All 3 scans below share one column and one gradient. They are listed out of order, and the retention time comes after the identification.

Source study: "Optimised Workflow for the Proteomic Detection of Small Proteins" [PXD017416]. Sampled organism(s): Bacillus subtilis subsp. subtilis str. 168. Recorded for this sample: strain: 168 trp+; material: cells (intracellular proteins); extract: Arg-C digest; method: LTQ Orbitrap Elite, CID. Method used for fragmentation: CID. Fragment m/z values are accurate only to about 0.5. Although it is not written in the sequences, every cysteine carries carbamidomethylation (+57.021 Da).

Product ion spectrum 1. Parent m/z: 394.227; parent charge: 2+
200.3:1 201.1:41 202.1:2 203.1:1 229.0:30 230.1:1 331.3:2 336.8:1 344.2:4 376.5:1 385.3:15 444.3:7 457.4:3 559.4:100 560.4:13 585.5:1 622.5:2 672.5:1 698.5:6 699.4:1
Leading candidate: DIDLKIA, probability 90%
Fragment assignments: 559.4 (y5+), 201.1 (a2+), 229.0 (b2+), 385.3 (parent-H2O++), 560.4 (y5+ M+1), 444.3 (y4+), 698.5 (b6+), 344.2 (b3+), 457.4 (b4+), 331.3 (y3+), 699.4 (b6+ M+1)
tR = 39.3 min

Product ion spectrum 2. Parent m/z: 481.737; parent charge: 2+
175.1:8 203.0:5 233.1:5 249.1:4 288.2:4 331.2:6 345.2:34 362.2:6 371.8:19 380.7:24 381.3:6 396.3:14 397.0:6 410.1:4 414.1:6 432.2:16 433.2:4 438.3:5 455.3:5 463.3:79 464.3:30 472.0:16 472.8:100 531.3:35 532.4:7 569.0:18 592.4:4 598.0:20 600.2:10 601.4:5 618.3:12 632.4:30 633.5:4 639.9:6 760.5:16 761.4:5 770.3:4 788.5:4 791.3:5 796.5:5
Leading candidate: SDQTWGLR, probability 99%
Fragment assignments: 472.8 (parent-H2O++), 531.3 (y4+), 345.2 (y3+), 632.4 (y5+), 380.7 (y6++), 371.8 (y6-H2O++), 760.5 (y6+), 432.2 (b4+), 618.3 (b5+), 600.2 (b5-H2O+), 532.4 (y4+ M+1), 331.2 (b3+), 203.0 (b2+), 761.4 (y6+ M+1), 438.3 (y7++), 601.4 (b5-H2O+ M+1), 633.5 (y5+ M+1), 788.5 (b7+), 288.2 (y2+), 770.3 (b7-H2O+), 433.2 (b4+ M+1)
tR = 26.5 min

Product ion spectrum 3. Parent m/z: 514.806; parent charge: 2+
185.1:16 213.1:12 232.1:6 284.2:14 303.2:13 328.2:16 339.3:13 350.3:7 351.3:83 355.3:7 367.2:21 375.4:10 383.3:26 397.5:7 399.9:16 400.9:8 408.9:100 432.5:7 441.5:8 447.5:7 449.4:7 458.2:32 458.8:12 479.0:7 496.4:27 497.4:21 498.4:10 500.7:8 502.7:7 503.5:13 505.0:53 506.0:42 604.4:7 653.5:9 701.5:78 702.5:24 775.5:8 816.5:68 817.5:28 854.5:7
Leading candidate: IVDPTKVTR, probability 99%
Fragment assignments: 408.9 (y7++), 351.3 (y6++), 701.5 (y6+), 816.5 (y7+), 458.2 (y8++), 817.5 (y7+ M+1), 702.5 (y6+ M+1), 328.2 (b3+), 399.9 (y7-H2O++), 185.1 (a2+), 503.5 (y4+), 213.1 (b2+), 375.4 (y3+), 854.5 (b8+), 449.4 (y8-H2O++), 604.4 (y5+)
tR = 18.9 min